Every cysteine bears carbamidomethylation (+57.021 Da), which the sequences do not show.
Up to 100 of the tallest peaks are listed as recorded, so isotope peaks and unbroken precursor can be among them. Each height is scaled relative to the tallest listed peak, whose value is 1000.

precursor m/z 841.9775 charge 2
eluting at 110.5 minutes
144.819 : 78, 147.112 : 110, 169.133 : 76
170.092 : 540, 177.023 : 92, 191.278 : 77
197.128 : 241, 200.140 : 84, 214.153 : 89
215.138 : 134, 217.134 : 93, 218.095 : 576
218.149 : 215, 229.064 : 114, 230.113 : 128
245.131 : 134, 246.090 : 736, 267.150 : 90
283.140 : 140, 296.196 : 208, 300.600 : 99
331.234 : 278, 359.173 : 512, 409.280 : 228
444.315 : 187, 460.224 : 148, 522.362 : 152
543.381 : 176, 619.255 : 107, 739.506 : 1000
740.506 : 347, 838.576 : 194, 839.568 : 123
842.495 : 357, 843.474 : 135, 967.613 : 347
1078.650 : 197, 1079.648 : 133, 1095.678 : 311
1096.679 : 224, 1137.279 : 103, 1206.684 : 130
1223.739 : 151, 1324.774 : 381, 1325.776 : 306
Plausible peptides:
#1 NMLTQQEVPVVILAK (prob. 0.99)
Mods: none | Formula: C75H131N19O22S | Monoisotopic mass: 1681.9437 Da | Share of listed intensity explained: 79% | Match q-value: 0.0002 | From protein: Leucine--tRNA ligase, mitochondrial (LARS2, Q15031) | Protein positions: 349-363 | Taxon: Homo sapiens | Measured neutral mass: 1681.940 Da | Peptide ends: one end was not made by the enzyme
Interpreted peaks: y1 (147.11), internal VP-CO (169.13), internal VP (197.13), y2-H2O (200.14), internal LT (215.14), a2 (218.10), y2 (218.15), b2-NH3 (229.06), internal TQ (230.11), internal ML (245.13), b2 (246.09), internal VPV (296.20), y3 (331.23), b3 (359.17), internal PVVI (409.28), y4 (444.32), b4 (460.22), internal PVVIL (522.36), y5 (543.38), y7 (739.51), y7 13C (740.51), y8 (838.58), y9 (967.61), y10-NH3 (1078.65), y10-NH3 13C (1079.65), y10 (1095.68), y10 13C (1096.68), y11-NH3 (1206.68), y11 (1223.74), y12 (1324.77), y12 13C (1325.78)

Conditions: The sample material stems from Homo sapiens. The sample: material: retinal pigment epithelium, organelle-enriched fraction; clinical group: early AMD (Minnesota Grading System stage 2). Digestion of the proteins employed trypsin. Mass spectrometer used: Orbitrap Fusion Lumos.